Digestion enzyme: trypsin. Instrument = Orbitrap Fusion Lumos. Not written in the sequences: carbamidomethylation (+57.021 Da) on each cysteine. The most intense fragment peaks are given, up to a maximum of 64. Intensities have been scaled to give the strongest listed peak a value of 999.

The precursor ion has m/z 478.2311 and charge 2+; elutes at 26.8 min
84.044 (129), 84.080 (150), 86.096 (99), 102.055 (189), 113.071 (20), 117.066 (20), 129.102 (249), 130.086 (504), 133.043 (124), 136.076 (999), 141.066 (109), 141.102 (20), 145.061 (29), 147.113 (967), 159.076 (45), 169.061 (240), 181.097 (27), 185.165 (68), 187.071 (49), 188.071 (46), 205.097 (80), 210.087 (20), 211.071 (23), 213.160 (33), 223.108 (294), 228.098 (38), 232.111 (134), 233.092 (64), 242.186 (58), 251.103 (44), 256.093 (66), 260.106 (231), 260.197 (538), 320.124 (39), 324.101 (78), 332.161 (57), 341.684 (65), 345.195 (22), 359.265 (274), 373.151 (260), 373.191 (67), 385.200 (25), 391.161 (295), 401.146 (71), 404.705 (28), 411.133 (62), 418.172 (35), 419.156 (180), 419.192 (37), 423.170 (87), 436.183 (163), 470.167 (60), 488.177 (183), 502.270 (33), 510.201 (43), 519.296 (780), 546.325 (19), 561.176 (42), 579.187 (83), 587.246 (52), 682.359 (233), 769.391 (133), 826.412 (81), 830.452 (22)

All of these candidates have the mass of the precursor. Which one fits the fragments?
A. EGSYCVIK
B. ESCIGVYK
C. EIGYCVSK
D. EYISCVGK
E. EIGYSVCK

Which one? A, EGSYCVIK.

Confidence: very strong
Assignments:
- imm. E-H2O, 84.044
- imm. K-NH3, 84.080
- imm. L/I, 86.096
- a1, 102.055
- GS-CO internal, 117.066
- y1-H2O, 129.102
- y1-NH3, 130.086
- imm. C(cam), 133.043
- imm. Y, 136.076
- GS internal, 145.061
- y1, 147.113
- a2, 159.076
- b2-H2O, 169.061
- VI-CO internal, 185.165
- b2, 187.071
- VI internal, 213.160
- SY-CO internal, 223.108
- CV-CO internal, 232.111
- SY-H2O internal, 233.092
- y2-H2O, 242.186
- SY internal, 251.103
- b3-H2O, 256.093
- CV internal, 260.106
- y2, 260.197
- YC internal, 324.101
- y5++, 341.684
- y3, 359.265
- CVI internal, 373.191
- y6++, 385.200
- y7-H2O++, 404.705
- SYC internal, 411.133
- b4-H2O, 419.156
- YCV internal, 423.170
- y4-NH3, 502.270
- SYCV internal, 510.201
- y4, 519.296
- b5-H2O, 579.187
- y5, 682.359
- y6, 769.391
- y7, 826.412